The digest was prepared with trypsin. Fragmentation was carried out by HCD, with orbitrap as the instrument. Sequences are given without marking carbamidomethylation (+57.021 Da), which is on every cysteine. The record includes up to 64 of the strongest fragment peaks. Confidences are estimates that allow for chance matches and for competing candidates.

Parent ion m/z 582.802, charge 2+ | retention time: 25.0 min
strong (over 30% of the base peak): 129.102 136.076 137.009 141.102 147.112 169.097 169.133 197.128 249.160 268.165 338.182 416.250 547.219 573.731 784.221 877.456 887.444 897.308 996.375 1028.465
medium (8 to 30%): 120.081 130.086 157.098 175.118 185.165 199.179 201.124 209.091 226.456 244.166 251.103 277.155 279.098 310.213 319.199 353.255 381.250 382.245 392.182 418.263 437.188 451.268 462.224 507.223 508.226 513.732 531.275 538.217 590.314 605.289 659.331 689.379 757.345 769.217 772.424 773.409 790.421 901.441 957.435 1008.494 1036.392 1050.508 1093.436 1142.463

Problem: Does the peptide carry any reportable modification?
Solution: No.

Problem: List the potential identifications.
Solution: GVMSTVGDVTAK
Confidence: near certain

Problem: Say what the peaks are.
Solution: 129.10 = a2, 130.09 = y1-NH3, 147.11 = y1, 157.10 = b2, 201.12 = y2-NH3, 319.20 = y3, 418.26 = y4, 590.31 = y6, 689.38 = y7, 772.42 = y8-H2O, 773.41 = y8-NH3, 790.42 = y8, 877.46 = y9, 1008.49 = y10
Likely also present: IYDLQDPTAK, charge 2, m/z 582.30; its peaks: 277.16 = b2, 392.18 = b3, 416.25 = y4, 531.28 = y5, 659.33 = y6, 887.44 = y8, 1050.51 = y9